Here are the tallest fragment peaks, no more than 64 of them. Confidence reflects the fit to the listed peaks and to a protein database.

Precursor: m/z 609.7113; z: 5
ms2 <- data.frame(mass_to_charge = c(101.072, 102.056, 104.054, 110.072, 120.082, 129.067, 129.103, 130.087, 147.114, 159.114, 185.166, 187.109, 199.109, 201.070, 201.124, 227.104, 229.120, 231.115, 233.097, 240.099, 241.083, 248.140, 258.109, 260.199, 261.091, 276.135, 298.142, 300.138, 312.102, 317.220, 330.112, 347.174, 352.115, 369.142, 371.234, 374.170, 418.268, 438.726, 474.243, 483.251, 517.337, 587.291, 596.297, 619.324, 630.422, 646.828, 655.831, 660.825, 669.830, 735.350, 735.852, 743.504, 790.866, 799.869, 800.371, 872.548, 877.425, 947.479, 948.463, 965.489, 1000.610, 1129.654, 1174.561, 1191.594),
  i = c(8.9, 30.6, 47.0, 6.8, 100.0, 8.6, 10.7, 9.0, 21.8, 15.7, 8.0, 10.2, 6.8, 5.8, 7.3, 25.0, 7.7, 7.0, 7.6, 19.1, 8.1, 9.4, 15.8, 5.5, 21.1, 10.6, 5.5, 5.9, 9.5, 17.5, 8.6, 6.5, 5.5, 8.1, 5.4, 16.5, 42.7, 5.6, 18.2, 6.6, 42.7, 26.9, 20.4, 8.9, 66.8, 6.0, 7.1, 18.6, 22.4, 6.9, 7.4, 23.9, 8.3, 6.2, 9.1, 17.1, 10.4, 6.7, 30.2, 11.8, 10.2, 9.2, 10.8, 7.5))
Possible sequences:
  QFAPIHAEAPEFMEMSVEQEILVTGIK (firm)
Modifications: none; Molecular formula: C137H214N32O42S2; Monoisotopic mass: 3043.5035 Da; Error: +5.5 ppm; Observed mass: 3043.520 Da; Order taken from the database: Q1-F2, P4-A9, P10-E11, M15-V17
Ion assignments: a1 (101.072) | immonium E (102.056) | immonium M (104.054) | immonium H (110.072) | immonium F (120.082) | y1-H2O (129.103) | y1-NH3 (130.087) | y1 (147.114) | y3²⁺ (159.114) | internal SV (187.109) | internal PE-CO (199.109) | y4-NH3²⁺ (201.124) | internal PE (227.104) | internal VE (229.120) | internal ME-CO (233.097) | internal EQ-H2O (240.099) | a2 (248.140) | internal EQ (258.109) | y2 (260.199) | internal ME (261.091) | b2 (276.135) | internal EAP (298.142) | y3 (317.220) | b3 (347.174) | internal PEF (374.170) | y4 (418.268) | b8-H2O²⁺ (438.726) | b9-H2O²⁺ (474.243) | b9²⁺ (483.251) | y5 (517.337) | b11-H2O²⁺ (587.291) | b11²⁺ (596.297) | internal PIHAEA (619.324) | y6 (630.422) | b12-H2O²⁺ (660.825) | b12²⁺ (669.830) | b13²⁺ (735.350) | b13²⁺+i (735.852) | y7 (743.504) | b14-H2O²⁺ (790.866) | b14²⁺ (799.869) | b14²⁺+i (800.371) | y8 (872.548) | b8-NH3 (877.425) | b9-H2O (947.479) | b9-NH3 (948.463) | b9 (965.489) | y9 (1000.610) | y10 (1129.654) | b11-NH3 (1174.561) | b11 (1191.594)

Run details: Organism of origin: Homo sapiens. Sample conditions: method: Q Exactive, LC-MS/MS. Peptides were produced with trypsin as the protease. Fragmentation method: HCD.